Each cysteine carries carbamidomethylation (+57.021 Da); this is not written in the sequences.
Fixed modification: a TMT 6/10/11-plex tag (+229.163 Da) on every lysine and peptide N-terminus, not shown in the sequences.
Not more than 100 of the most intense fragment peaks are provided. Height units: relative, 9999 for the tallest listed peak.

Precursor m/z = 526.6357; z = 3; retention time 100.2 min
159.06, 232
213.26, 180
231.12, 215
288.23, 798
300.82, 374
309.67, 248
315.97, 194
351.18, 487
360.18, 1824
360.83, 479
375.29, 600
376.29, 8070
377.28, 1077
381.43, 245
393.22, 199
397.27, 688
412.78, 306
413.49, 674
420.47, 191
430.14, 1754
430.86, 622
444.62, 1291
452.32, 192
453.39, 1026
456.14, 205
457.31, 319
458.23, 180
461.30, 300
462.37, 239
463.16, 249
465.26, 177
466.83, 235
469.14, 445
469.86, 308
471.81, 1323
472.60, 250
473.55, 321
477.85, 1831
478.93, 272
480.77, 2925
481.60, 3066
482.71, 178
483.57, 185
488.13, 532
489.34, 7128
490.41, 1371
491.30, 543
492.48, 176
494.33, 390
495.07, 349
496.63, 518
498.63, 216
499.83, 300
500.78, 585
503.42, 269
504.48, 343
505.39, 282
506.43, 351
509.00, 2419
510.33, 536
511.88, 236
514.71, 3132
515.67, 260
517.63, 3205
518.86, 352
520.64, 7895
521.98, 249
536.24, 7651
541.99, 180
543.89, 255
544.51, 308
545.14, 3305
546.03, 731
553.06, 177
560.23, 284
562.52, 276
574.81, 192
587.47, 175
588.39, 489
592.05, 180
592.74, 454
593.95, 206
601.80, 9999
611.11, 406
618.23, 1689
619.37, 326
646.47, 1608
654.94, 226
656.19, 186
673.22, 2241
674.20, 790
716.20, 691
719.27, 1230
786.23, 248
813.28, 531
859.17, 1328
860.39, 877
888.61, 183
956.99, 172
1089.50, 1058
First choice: SNELWTEIK [0.99]
Modifications: only the fixed ones | Molecular formula: C66[13C]8H118N14[15N]2O21 | Precursor mass error: -0.9 ppm | From protein: Exportin-2 (CSE1L, P55060) | Position in protein: 166-174 | Stretches of unproven order: S1-E3
Marked peaks: [(376.29, "y1"), (489.34, "y2"), (618.23, "y3"), (719.27, "y4"), (360.18, "y4^2"), (453.39, "y5^2"), (560.23, "b3"), (673.22, "b4"), (859.17, "b5"), (430.14, "b5^2"), (480.77, "b6^2"), (1089.50, "b7"), (545.14, "b7^2"), (601.80, "b8^2"), (471.81, "b6-H2O^2"), (536.24, "b7-H2O^2"), (444.62, "y5-NH3^2 or y5-H2O^2"), (520.64, "parent-H2O^3"), (377.28, "y1 isotope"), (490.41, "y2 isotope"), (619.37, "y3 isotope"), (674.20, "b4 isotope")]

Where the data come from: The sample was obtained from Homo sapiens. enzyme=trypsin. The peptide ions were fragmented by CID; the mass spectrometer was Orbitrap Fusion. Low-resolution MS/MS; allow 0.5 m/z on fragment masses.